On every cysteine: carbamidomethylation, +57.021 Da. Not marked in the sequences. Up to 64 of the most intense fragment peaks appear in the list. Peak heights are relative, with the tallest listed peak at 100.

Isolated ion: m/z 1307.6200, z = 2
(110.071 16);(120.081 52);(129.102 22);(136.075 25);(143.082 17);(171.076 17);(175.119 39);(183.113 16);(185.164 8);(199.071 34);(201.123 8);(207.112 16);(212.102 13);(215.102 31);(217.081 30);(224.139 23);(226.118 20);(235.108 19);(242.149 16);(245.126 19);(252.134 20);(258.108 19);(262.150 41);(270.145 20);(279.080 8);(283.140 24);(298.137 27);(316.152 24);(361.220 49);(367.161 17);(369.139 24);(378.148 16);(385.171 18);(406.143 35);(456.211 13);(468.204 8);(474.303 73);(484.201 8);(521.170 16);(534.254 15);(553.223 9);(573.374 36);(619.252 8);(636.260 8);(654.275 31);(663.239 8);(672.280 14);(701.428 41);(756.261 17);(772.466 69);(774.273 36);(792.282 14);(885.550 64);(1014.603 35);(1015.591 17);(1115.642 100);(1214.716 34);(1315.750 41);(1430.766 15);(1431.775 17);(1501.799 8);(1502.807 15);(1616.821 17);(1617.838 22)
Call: [Acetyl]-CYVDMSTVDADTVTELAQVIVSR
Match confidence: confident
Mods: acetylation on the N-terminus
Formula: C110H180N28O41S2
Source protein: Cytokine-like nuclear factor N-PAC (GLYR1, Q49A26)
Organism: Homo sapiens
Neutral mass: 2613.225 Da
Marked peaks: 136.075 [Y immonium]; 175.119 [y1]; 183.113 [TV-18 internal]; 199.071 [DT-18 internal]; 201.123 [TV internal]; 215.102 [VD internal]; 217.081 [DT internal]; 245.126 [y2-17]; 262.150 [y2]; 298.137 [TVD-18 internal]; 316.152 [TVD internal]; 361.220 [y3]; 474.303 [y4]; 573.374 [y5]; 701.428 [y6]; 772.466 [y7]; 885.550 [y8]; 1014.603 [y9]; 1115.642 [y10]; 1214.716 [y11]; 1315.750 [y12]; 1430.766 [y13]; 1431.775 [y13 M+1]; 1501.799 [y14]; 1616.821 [y15]; 1617.838 [y15 M+1]

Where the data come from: In terms of species, the sample is from Homo sapiens. Sample details: strain: primary human umbilical vein endothelial cells (HUVEC); material: cells; extract: nuclear protein fraction; treatment: untreated control; method: Q Exactive, data-dependent label-free. Protease used: trypsin. Frag. method: HCD.